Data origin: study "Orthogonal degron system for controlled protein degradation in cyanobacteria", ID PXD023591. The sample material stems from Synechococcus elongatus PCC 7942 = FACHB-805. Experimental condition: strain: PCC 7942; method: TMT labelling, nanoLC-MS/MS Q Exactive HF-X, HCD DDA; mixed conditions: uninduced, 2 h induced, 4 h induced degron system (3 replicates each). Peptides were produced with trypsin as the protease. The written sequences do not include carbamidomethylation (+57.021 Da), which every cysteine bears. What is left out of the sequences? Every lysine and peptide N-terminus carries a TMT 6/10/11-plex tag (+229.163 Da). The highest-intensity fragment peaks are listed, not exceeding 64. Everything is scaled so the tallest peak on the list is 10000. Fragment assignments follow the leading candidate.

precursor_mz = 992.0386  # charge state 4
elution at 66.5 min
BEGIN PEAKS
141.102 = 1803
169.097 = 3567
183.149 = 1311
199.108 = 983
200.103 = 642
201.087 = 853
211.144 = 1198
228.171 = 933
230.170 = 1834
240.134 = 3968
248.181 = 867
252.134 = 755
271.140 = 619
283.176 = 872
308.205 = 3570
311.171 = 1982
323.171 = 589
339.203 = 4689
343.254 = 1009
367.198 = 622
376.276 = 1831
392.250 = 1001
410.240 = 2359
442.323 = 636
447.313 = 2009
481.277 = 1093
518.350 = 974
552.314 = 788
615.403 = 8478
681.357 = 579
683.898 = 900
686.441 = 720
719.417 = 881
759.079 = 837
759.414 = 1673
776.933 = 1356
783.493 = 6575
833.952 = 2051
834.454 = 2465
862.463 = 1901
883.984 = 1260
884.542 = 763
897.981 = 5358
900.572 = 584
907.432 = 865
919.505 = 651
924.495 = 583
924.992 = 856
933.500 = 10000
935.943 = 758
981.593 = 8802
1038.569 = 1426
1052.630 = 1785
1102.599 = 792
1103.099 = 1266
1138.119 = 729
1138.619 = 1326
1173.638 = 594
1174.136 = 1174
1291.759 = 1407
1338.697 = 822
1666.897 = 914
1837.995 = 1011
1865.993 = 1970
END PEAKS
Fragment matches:
| m/z | ion |
|---|---|
| 981.593 | y8 |
| 615.403 | y4 |
| 783.493 | y6 |
| 339.203 | internal PLQ |
| 240.134 | internal AAP |
| 308.205 | y4^2+ |
| 410.240 | internal APLQ |
| 447.313 | y2 |
| 311.171 | internal PAAA |
| 230.170 | whole tag |
| 376.276 | y1 |
| 1052.630 | y9 |
| 1291.759 | y12 |
| 481.277 | internal PLQAA |
| 343.254 | b1 |
| 392.250 | y6^2+ |
| 518.350 | y3 |
| 683.898 | b11^2+ |
| 719.417 | b12^2+ |
| 924.992 | b17-NH3^2+ 13C |
| 552.314 | internal PLQAAA |
| 884.542 | y7 |
| 686.441 | y5 |
| 200.103 | internal GAA |
| 442.323 | b2 |
| 367.198 | internal APTP |
| 271.140 | internal QAA |
| 924.495 | b17-NH3^2+ |
Best hit: IVSIRPAEEAAANNGAAPLQAAAEEPAAAPTPAPAAK
Probability: 90%
Calculated monoisotopic mass: 3964.1424 Da
Error: -4.3 ppm
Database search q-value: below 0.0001
Protein: Ferredoxin--NADP reductase (Synpcc7942_0978, Q31PL1)
Species: Synechococcus elongatus
Order not fixed by the main ion series: S3-A11, N13-E25, P26-A28